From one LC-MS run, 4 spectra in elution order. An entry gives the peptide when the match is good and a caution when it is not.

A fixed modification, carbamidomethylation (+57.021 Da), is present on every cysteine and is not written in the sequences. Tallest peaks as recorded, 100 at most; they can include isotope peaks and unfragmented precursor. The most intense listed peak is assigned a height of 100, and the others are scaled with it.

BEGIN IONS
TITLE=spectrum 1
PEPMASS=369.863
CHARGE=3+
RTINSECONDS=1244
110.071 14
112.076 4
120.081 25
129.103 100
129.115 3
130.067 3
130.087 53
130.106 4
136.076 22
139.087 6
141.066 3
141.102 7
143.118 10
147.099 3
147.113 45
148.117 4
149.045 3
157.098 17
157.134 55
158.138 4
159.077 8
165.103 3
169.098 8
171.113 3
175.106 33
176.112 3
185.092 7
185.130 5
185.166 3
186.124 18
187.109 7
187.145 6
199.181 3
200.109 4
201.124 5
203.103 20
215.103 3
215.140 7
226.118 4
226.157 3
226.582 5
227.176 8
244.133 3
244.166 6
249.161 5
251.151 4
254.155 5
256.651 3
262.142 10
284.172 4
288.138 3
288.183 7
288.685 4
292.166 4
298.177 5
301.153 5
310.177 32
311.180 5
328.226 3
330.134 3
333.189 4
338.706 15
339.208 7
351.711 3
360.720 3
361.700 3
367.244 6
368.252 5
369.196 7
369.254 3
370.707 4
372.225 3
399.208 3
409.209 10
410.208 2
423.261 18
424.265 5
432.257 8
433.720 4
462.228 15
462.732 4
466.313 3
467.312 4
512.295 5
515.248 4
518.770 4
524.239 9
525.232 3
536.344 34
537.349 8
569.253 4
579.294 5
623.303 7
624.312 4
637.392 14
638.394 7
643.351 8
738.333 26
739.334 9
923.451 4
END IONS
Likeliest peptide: ALGKDVDFDK (99%)
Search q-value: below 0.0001
Precursor neutral mass: 1106.567 Da
What each peak is:
120.081  immonium F
129.103  y1-H2O+
130.087  y1-NH3+
147.113  y1+
148.117  y1+ isotope
157.134  a2+
158.138  a2+ isotope
185.130  b2+
244.133  y2-H2O+
262.142  y2+
301.153  int(GKD)
409.209  y3+
410.208  y3+ isotope
433.720  y7++
462.228  y8++
462.732  y8++ isotope
518.770  y9++
524.239  y4+
623.303  y5+
624.312  y5+ isotope
738.333  y6+
739.334  y6+ isotope
923.451  y8+

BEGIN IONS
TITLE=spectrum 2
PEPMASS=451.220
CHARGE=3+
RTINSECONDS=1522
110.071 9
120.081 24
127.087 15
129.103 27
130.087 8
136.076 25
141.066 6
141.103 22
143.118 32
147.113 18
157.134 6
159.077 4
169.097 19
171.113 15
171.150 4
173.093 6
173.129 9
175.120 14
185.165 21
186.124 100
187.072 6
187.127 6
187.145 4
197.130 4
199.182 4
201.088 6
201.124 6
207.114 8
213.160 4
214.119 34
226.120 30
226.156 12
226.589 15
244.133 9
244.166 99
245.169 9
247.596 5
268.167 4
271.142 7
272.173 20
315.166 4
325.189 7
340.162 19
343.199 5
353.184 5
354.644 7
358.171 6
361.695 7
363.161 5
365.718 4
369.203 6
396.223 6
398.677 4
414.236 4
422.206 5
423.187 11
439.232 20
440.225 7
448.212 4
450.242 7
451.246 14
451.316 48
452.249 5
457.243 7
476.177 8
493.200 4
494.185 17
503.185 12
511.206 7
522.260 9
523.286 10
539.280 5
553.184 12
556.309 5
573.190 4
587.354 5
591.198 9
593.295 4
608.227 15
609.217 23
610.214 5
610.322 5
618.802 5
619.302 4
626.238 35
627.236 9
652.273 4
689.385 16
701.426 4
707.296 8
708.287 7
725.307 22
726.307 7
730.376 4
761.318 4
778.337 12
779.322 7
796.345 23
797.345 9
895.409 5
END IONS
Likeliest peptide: KDNVVQMM(ox)NEK (60%) or KDNVVQM(ox)MNEK (35%)
Too few site-determining ions to place the modification firmly.
Precursor neutral mass: 1350.638 Da
What each peak is (first sequence):
129.103  y1-H2O+
130.087  y1-NH3+
147.113  y1+
226.120  b2-H2O+
244.133  b2+
340.162  b3-H2O+
358.171  b3+
398.677  y6++
439.232  b4-H2O+
440.225  b4-NH3+
448.212  y7++
457.243  b4+
539.280  b5-NH3+
556.309  b5+
778.337  y6-H2O+
779.322  y6-NH3+
796.345  y6+
797.345  y6+ isotope
895.409  y7+

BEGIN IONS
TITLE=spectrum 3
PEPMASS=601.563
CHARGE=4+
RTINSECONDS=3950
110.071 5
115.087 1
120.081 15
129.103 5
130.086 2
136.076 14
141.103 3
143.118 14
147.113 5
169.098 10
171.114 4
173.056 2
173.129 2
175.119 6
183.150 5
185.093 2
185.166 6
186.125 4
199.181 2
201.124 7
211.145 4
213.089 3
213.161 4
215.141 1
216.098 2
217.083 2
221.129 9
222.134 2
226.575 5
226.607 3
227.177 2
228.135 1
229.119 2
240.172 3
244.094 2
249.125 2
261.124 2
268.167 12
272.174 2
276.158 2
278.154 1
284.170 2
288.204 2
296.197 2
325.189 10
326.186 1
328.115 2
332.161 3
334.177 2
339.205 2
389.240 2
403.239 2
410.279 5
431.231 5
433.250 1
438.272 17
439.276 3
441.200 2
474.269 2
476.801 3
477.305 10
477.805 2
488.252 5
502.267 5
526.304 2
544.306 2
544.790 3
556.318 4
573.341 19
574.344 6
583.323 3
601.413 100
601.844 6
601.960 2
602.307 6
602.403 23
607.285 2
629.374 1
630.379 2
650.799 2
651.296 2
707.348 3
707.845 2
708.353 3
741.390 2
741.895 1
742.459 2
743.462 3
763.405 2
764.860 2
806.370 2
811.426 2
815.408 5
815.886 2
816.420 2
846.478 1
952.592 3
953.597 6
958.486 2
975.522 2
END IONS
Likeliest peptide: IVFTTVITDLSTCHPTWFHK (90%)
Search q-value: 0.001
Precursor neutral mass: 2402.223 Da
What each peak is:
110.071  immonium H
120.081  immonium F
129.103  y1-H2O+
130.086  y1-NH3+
147.113  y1+
185.166  a2+
213.161  b2+
284.170  y2+
544.306  b5-H2O+
607.285  y9++
650.799  y10++
651.296  y10++ isotope
707.348  y11++
707.845  y11++ isotope
708.353  y11++ 2nd isotope
764.860  y12++
806.370  y13-H2O++
815.408  y6+

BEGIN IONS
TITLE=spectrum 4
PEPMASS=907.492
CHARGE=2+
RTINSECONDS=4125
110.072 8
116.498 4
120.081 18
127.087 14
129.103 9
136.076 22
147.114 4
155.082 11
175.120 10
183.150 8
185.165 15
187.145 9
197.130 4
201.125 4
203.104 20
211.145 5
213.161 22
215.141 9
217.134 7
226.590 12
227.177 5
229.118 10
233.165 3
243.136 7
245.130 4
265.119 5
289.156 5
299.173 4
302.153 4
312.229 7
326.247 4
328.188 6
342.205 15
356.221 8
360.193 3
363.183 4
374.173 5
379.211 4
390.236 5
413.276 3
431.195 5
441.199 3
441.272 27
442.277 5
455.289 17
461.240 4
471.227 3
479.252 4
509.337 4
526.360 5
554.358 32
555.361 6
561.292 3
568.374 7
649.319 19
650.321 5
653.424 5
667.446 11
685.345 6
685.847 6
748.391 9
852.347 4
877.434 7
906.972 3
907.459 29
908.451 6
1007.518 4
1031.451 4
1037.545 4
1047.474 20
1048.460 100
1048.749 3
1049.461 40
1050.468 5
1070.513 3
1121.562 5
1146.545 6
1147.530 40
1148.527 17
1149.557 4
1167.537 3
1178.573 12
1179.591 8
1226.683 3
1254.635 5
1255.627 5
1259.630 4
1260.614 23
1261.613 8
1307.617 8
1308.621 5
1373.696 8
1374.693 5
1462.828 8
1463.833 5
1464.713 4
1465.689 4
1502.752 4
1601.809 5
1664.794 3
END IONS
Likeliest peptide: IVVELIVPVACEQGMR isolated at M+1 (85%)
Precursor neutral mass: 1812.969 Da (M+1 peak)
What each peak is:
175.120  y1+
185.165  a2+
213.161  b2+
312.229  b3+
363.183  y3+
413.276  a4+
441.272  b4+
442.277  b4+ isotope
526.360  a5+
554.358  b5+
555.361  b5+ isotope
667.446  b6+
1047.474  y9+
1146.545  y10+
1259.630  y11+

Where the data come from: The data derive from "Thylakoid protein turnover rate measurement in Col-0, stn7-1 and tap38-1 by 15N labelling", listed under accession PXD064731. This one is from Arabidopsis thaliana. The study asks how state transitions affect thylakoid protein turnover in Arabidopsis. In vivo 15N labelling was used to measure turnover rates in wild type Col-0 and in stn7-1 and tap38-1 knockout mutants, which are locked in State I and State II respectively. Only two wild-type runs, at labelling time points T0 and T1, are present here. Thylakoid proteins reduced (TCEP), alkylated (iodoacetamide), trypsin in-solution digest, C18 desalting; nano-LC (Ultimate 3000, PepMap C18) on Orbitrap Exploris 240 with a long acetonitrile gradient; 15N metabolic labelling for turnover. The proteins had been digested by trypsin. Setup: Orbitrap Exploris 240, HCD.